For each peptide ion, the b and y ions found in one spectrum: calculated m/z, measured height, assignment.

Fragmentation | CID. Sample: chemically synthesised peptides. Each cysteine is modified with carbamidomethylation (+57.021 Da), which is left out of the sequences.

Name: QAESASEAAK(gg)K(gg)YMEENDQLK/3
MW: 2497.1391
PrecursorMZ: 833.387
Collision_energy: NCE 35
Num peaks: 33
260.197 20 y2
329.146 20 b3
388.255 80 y3
487.215 20 b5
503.282 70 y4
574.247 20 b6
585.261 40 y9++
617.325 110 y5
665.323 10 b11++
703.289 30 b7
706.330 320 y10++
746.368 200 y6
774.326 50 b8
812.375 90 b13++
845.364 20 b9
862.917 190 y12++
875.411 280 y7
876.896 220 b14++
898.436 190 y13++
941.418 40 b15++
962.957 170 y14++
998.439 60 b16++
1006.451 999 y8
1041.992 200 y16++
1055.953 30 b17++
1085.508 100 y17++
1087.501 40 b10
1119.982 20 b18++
1150.029 370 y18++
1169.514 260 y9
1176.524 60 b19++
1185.547 40 y19++
1411.652 30 y10

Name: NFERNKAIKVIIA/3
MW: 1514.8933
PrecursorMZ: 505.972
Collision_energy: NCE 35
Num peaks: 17
203.139 76 y2
395.204 61 b6++
415.292 15 y4
428.305 45 y8++
430.722 151 b7++
485.326 333 y9++
487.264 363 b8++
543.386 76 y5
547.262 318 b4
551.312 91 b9++
600.846 227 b10++
656.471 151 y6
657.388 999 b11++
661.305 106 b5
713.930 530 b12++
727.508 136 y7
789.400 76 b6

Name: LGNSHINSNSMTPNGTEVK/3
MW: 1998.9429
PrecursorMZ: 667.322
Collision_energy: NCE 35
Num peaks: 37
246.181 50 y2
368.690 10 b7++
372.698 240 y7++
375.224 30 y3
412.206 10 b8++
423.222 170 y8++
469.228 40 b9++
476.271 20 y4
488.742 30 y9++
509.247 40 b5
512.744 200 b10++
532.258 70 y10++
533.293 50 y5
578.264 150 b11++
589.280 40 y11++
622.331 80 b6
628.788 500 b12++
647.336 80 y6
689.817 10 y13++
734.336 10 b14++
736.374 40 b7
744.389 999 y7
746.359 40 y14++
813.370 10 b16++
814.888 20 y15++
823.406 40 b8
845.436 529 y8
858.404 20 y16++
877.892 60 b17++
915.426 30 y17++
927.426 70 b18++
937.449 90 b9
976.477 130 y9
1024.481 60 b10
1063.509 50 y10
1155.521 80 b11
1256.569 90 b12

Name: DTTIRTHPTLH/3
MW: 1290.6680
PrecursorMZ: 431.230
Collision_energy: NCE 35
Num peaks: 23
156.077 240 y1
217.082 120 b2
234.134 400 y4++
269.161 70 y2
294.161 30 b5++
302.664 20 y5++
318.130 10 b3
344.685 10 b6++
353.188 180 y6++
370.208 80 y3
413.214 420 b7++
461.741 20 b8++
467.261 649 y4
487.780 230 y8++
512.265 110 b9++
538.304 999 y9++
568.807 200 b10++
587.315 20 b5
588.828 40 y10++
604.320 10 y5
688.362 60 b6
705.368 10 y6
825.421 150 b7

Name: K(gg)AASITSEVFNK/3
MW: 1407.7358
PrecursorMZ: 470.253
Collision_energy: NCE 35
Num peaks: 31
147.113 70 y1
157.595 10 b2++
204.616 10 y3++
236.629 20 b4++
254.150 40 y4++
261.156 220 y2
293.171 30 b5++
314.182 80 b2
318.671 120 y5++
343.695 490 b6++
362.187 529 y6++
385.219 40 b3
387.211 90 b7++
408.224 799 y3
412.711 949 y7++
451.733 559 b8++
472.251 30 b4
501.267 999 b9++
507.293 659 y4
512.769 20 y9++
548.288 60 y10++
574.801 420 b10++
583.806 130 y11++
585.336 559 b5
631.822 250 b11++
636.335 270 y5
686.383 330 b6
723.367 480 y6
773.415 50 b7
824.415 110 y7
902.458 80 b8

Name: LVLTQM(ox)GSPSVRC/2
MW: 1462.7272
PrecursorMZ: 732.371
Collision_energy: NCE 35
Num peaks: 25
213.160 10 b2
326.244 30 b3
335.150 240 y2
427.292 30 b4
434.218 60 y3
519.229 50 y9++
521.250 50 y4
555.350 70 b5
569.753 190 y10++
618.303 999 y5
626.295 619 y11++
643.350 240 b12++
675.829 80 y12++
702.385 160 b6
705.335 170 y6
759.407 40 b7
762.356 270 y7
846.439 280 b8
909.392 240 y8
1030.524 10 b10
1037.450 110 y9
1129.592 140 b11
1138.498 200 y10
1251.582 70 y11
1285.693 50 b12

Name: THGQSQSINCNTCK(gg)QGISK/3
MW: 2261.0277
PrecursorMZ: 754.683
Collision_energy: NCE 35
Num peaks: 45
234.145 90 y2
239.114 120 b2
296.135 20 b3
347.229 20 y3
363.662 20 b7++
387.727 10 y6++
404.250 130 y4
420.204 10 b8++
424.194 60 b4
467.742 30 y7++
477.225 10 b9++
511.226 60 b5
518.266 50 y8++
532.309 90 y5
557.241 30 b10++
575.288 30 y9++
614.262 20 b11++
639.284 90 b6
655.303 120 y10++
664.786 70 b12++
712.324 170 y11++
726.317 140 b7
774.447 90 y6
812.383 110 y13++
839.401 190 b8
865.870 60 b14++
876.412 50 y14++
919.928 200 y15++
929.900 80 b15++
934.477 120 y7
953.444 100 b9
958.410 40 b16++
983.957 60 y16++
1012.468 999 y17++
1014.952 190 b17++
1035.525 80 y8
1058.468 70 b18++
1113.474 30 b10
1149.568 60 y9
1227.517 40 b11
1309.599 40 y10
1328.565 20 b12
1423.642 50 y11
1488.595 20 b13
1536.726 10 y12

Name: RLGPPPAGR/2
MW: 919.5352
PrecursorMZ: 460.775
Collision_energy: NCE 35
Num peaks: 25
175.119 320 y1
200.619 20 y4++
212.637 60 b4++
232.140 40 y2
249.145 40 y5++
261.163 180 b5++
270.192 110 b2
297.672 130 y6++
303.178 40 y3
309.690 130 b6++
326.182 50 y7++
327.214 310 b3
345.208 60 b7++
373.719 60 b8++
382.724 120 y8++
400.230 180 y4
424.267 519 b4
497.283 190 y5
521.319 230 b5
594.336 380 y6
618.372 100 b6
651.357 809 y7
689.409 529 b7
746.431 689 b8
764.441 999 y8

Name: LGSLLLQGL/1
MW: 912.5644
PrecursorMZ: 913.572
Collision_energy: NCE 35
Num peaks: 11
317.182 30 y3
371.229 100 b4
430.266 170 y4
484.313 370 b5
543.350 110 y5
597.397 539 b6
656.434 40 y6
725.456 999 b7
743.466 50 y7
782.477 330 b8
800.488 40 y8

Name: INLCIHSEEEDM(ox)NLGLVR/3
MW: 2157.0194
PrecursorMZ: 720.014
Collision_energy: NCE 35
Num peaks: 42
228.134 117 b2
274.187 150 y2
336.214 33 y6++
341.218 50 b3
376.200 17 b6++
387.271 117 y3
409.731 100 y7++
444.293 999 y4
467.245 50 y8++
484.237 50 b8++
501.249 50 b4
531.766 67 y9++
548.758 50 b9++
557.377 250 y5
596.287 100 y10++
613.280 150 b10++
614.333 67 b5
660.809 67 y11++
670.793 150 b11++
671.420 350 y6
704.325 200 y12++
744.311 100 b12++
751.392 83 b6
772.854 183 y13++
801.332 333 b13++
818.455 166 y7
829.396 150 y14++
838.424 67 b7
857.874 633 b14++
886.385 166 b15++
909.411 400 y15++
933.482 183 y8
942.927 83 b16++
965.953 833 y16++
967.467 483 b8
992.461 150 b17++
1022.975 266 y17++
1062.525 33 y9
1096.509 117 b9
1191.567 17 y10
1225.552 83 b10
1340.579 50 b11

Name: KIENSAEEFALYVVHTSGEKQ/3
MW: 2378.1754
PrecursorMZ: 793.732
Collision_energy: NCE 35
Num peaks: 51
242.186 10 b2
243.140 10 b4++
275.171 30 y2
371.229 40 b3
393.691 40 y7++
404.214 10 y3
443.225 20 y8++
451.217 10 b8++
461.235 30 y4
485.272 40 b4
492.759 20 y9++
524.751 40 b9++
548.267 70 y5
560.269 70 b10++
572.304 40 b5
574.291 50 y10++
616.812 70 b11++
630.833 70 y11++
643.341 50 b6
649.315 180 y6
666.351 80 y12++
698.343 110 b12++
739.886 110 y13++
747.877 90 b13++
772.384 110 b7
786.374 130 y7
804.407 20 y14++
865.941 210 b15++
868.928 90 y15++
885.442 240 y8
901.426 120 b8
904.447 90 y16++
916.465 130 b16++
947.963 80 y17++
959.981 70 b17++
984.511 200 y9
988.492 60 b18++
1004.984 90 y18++
1048.495 70 b9
1053.013 609 b19++
1069.505 440 y19++
1117.060 999 b20++
1119.532 170 b10
1126.047 539 y20++
1147.574 190 y10
1232.616 180 b11
1260.658 40 y11
1331.695 20 y12
1395.679 50 b12
1494.747 40 b13
1593.816 30 b14